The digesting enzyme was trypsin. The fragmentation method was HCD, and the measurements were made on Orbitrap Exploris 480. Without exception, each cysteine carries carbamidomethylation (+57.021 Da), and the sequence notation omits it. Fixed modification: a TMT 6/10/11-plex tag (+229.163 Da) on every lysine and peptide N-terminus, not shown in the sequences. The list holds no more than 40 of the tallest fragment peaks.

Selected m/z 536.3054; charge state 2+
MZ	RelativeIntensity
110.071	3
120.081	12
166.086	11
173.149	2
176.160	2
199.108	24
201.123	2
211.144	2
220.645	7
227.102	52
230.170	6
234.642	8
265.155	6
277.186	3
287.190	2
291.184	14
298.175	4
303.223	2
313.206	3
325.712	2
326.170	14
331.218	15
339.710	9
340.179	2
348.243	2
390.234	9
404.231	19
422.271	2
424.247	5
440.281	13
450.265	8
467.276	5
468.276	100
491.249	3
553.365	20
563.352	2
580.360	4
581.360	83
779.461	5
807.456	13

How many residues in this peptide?
It has 7 residues.

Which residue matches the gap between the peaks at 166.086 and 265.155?
Subtraction gives 99.069, which matches the residue mass of valine (V) (99.068).

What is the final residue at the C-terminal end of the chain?
Phenylalanine, symbol F.

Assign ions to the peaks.
- 166.086: y1
- 265.155: y2
- 491.249: y4
- 331.218: b1
- 468.276: b2
- 581.360: b3
- 339.710: b4 2+
- 807.456: b5
- 404.231: b5 2+
- 450.265: b2-H2O
- 563.352: b3-H2O
- 303.223: a1
- 440.281: a2
- 553.365: a3
- 779.461: a5
- 199.108: int PE-CO
- 211.144: int LP
- 227.102: int PE
- 326.170: int PEV
- 110.071: immonium H
- 120.081: immonium F
- 230.170: cleaved tag

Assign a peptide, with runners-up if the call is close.
- THLPEVF | secure